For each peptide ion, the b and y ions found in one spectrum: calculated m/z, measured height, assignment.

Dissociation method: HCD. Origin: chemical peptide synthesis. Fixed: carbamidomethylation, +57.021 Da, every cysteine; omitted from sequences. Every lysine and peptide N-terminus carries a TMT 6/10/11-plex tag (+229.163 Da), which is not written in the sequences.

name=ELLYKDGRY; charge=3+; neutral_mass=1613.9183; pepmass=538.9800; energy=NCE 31
| mz | I(rel) | assignment |
| :-: | :-: | :-: |
| 748.444 | 1 | b4+ |
| 639.379 | 6 | b7++ |
| 628.864 | 7 | y8++ |
| 610.868 | 100 | b6++ |
| 585.381 | 6 | b3+ |
| 572.322 | 2 | y7++ |
| 553.355 | 11 | b5++ |
| 515.780 | 1 | y6++ |
| 472.297 | 6 | b2+ |
| 395.204 | 46 | y3+ |
| 359.213 | 5 | b1+ |
| 182.081 | 2 | y1+ |
//

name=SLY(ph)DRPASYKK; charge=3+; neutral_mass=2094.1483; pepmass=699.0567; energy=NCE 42
| mz | I(rel) | assignment |
| :-: | :-: | :-: |
| 1151.719 | 38 | y6+ |
| 1054.666 | 6 | y5+ |
| 983.629 | 7 | y4+ |
| 896.597 | 9 | y3+ |
| 889.984 | 9 | y10++ |
| 860.447 | 6 | b10++ |
| 788.343 | 70 | b4+ |
| 733.534 | 12 | y2+ |
| 711.927 | 5 | y8++ |
| 673.316 | 16 | b3+ |
| 654.414 | 100 | y7++ |
| 576.363 | 58 | y6++ |
| 556.771 | 6 | b7++ |
| 527.837 | 5 | y5++ |
| 492.318 | 13 | y4++ |
| 472.726 | 35 | b5++ |
| 448.802 | 11 | y3++ |
| 430.286 | 31 | b2+ |
| 376.276 | 56 | y1+ |
| 367.270 | 3 | y2++ |
| 317.202 | 59 | b1+ |
//

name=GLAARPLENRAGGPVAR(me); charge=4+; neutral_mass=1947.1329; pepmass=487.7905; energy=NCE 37
| mz | I(rel) | assignment |
| :-: | :-: | :-: |
| 795.457 | 6 | b14++ |
| 746.931 | 3 | b13++ |
| 654.391 | 4 | b10++ |
| 641.373 | 32 | y7+ |
| 625.852 | 100 | y12++ |
| 587.342 | 26 | b16+++ |
| 577.325 | 27 | y11++ |
| 576.340 | 34 | b9++ |
| 570.336 | 45 | y6+ |
| 563.663 | 31 | b15+++ |
| 554.657 | 6 | y16+++ |
| 542.350 | 27 | b4+ |
| 530.641 | 10 | b14+++ |
| 520.783 | 20 | y10++ |
| 519.319 | 64 | b8++ |
| 516.962 | 5 | y15+++ |
| 513.314 | 17 | y5+ |
| 498.290 | 45 | b13+++ |
| 493.283 | 3 | y14+++ |
| 479.283 | 11 | b12+++ |
| 471.313 | 100 | b3+ |
| 460.275 | 2 | b11+++ |
| 456.293 | 22 | y4+ |
| 456.262 | 88 | y9++ |
| 454.798 | 23 | b7++ |
| 436.596 | 21 | b10+++ |
| 417.570 | 17 | y12+++ |
| 400.276 | 46 | b2+ |
| 399.241 | 4 | y8++ |
| 398.256 | 2 | b6++ |
| 359.240 | 10 | y3+ |
| 349.729 | 40 | b5++ |
| 321.190 | 2 | y7++ |
| 287.192 | 20 | b1+ |
| 285.672 | 1 | y6++ |
| 260.172 | 8 | y2+ |
| 257.161 | 5 | y5++ |
| 228.650 | 18 | y4++ |
| 189.135 | 63 | y1+ |
//

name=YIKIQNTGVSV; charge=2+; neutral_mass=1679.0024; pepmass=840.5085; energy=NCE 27
| mz | I(rel) | assignment |
| :-: | :-: | :-: |
| 1287.783 | 2 | y10+ |
| 1218.761 | 2 | b6+ |
| 1174.699 | 2 | y9+ |
| 1104.718 | 4 | b5+ |
| 976.660 | 3 | b4+ |
| 863.576 | 4 | b3+ |
| 781.969 | 42 | b10++ |
| 738.453 | 100 | b9++ |
| 704.357 | 2 | y7+ |
| 688.919 | 33 | b8++ |
| 660.408 | 19 | b7++ |
| 609.884 | 12 | b6++ |
| 576.299 | 2 | y6+ |
| 552.863 | 7 | b5++ |
| 506.318 | 4 | b2+ |
| 462.256 | 2 | y5+ |
| 393.234 | 7 | b1+ |
| 205.118 | 3 | y2+ |
//

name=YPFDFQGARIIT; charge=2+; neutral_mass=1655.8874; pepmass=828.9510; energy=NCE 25
| mz | I(rel) | assignment |
| :-: | :-: | :-: |
| 1264.668 | 75 | y11+ |
| 905.520 | 75 | y8+ |
| 769.422 | 75 | b11++ |
| 752.382 | 75 | b4+ |
| 393.234 | 100 | b1+ |
//

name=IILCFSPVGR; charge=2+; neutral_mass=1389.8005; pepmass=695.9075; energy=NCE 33
| mz | I(rel) | assignment |
| :-: | :-: | :-: |
| 1216.696 | 4 | b9+ |
| 1159.675 | 4 | b8+ |
| 1048.561 | 39 | y9+ |
| 963.553 | 21 | b6+ |
| 935.477 | 25 | y8+ |
| 876.521 | 9 | b5+ |
| 822.393 | 19 | y7+ |
| 729.453 | 15 | b4+ |
| 662.362 | 11 | y6+ |
| 569.422 | 27 | b3+ |
| 515.294 | 11 | y5+ |
| 456.338 | 51 | b2+ |
| 428.262 | 16 | y4+ |
| 343.254 | 100 | b1+ |
| 331.209 | 1 | y3+ |
| 232.140 | 7 | y2+ |
| 175.119 | 28 | y1+ |
//

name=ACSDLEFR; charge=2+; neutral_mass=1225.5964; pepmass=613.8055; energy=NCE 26
| mz | I(rel) | assignment |
| :-: | :-: | :-: |
| 1052.492 | 12 | b7+ |
| 926.404 | 9 | y7+ |
| 905.424 | 99 | b6+ |
| 776.381 | 15 | b5+ |
| 766.373 | 3 | y6+ |
| 663.297 | 75 | b4+ |
| 564.314 | 61 | y4+ |
| 548.270 | 2 | b3+ |
| 461.238 | 3 | b2+ |
| 322.187 | 100 | y2+ |
| 301.207 | 8 | b1+ |
| 175.119 | 19 | y1+ |
//

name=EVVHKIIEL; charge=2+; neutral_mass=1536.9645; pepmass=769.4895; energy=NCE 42
| mz | I(rel) | assignment |
| :-: | :-: | :-: |
| 1179.766 | 3 | y8+ |
| 1080.698 | 5 | y7+ |
| 981.629 | 16 | y6+ |
| 844.570 | 16 | y5+ |
| 703.942 | 11 | b8++ |
| 694.409 | 38 | b4+ |
| 639.421 | 16 | b7++ |
| 590.387 | 6 | y8++ |
| 582.879 | 48 | b6++ |
| 557.350 | 80 | b3+ |
| 526.337 | 100 | b5++ |
| 458.281 | 90 | b2+ |
| 359.213 | 94 | b1+ |
//

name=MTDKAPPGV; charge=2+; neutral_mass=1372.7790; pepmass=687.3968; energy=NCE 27
| mz | I(rel) | assignment |
| :-: | :-: | :-: |
| 1013.583 | 7 | y8+ |
| 1005.580 | 39 | b5+ |
| 934.543 | 6 | b4+ |
| 912.535 | 2 | y7+ |
| 797.508 | 26 | y6+ |
| 628.857 | 18 | b8++ |
| 600.347 | 3 | b7++ |
| 577.285 | 42 | b3+ |
| 551.820 | 54 | b6++ |
| 507.295 | 1 | y8++ |
| 503.294 | 59 | b5++ |
| 467.775 | 11 | b4++ |
| 462.258 | 4 | b2+ |
| 440.250 | 4 | y5+ |
| 369.213 | 100 | y4+ |
| 361.211 | 12 | b1+ |
| 272.160 | 6 | y3+ |
//

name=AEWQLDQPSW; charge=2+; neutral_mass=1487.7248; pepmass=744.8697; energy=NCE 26
| mz | I(rel) | assignment |
| :-: | :-: | :-: |
| 1284.642 | 5 | b9+ |
| 1100.557 | 100 | b7+ |
| 972.499 | 34 | b6+ |
| 857.472 | 17 | b5+ |
| 616.329 | 7 | b3+ |
| 517.241 | 2 | y4+ |
| 430.250 | 5 | b2+ |
| 389.182 | 53 | y3+ |
| 301.207 | 1 | b1+ |
| 292.129 | 11 | y2+ |
| 205.097 | 5 | y1+ |
//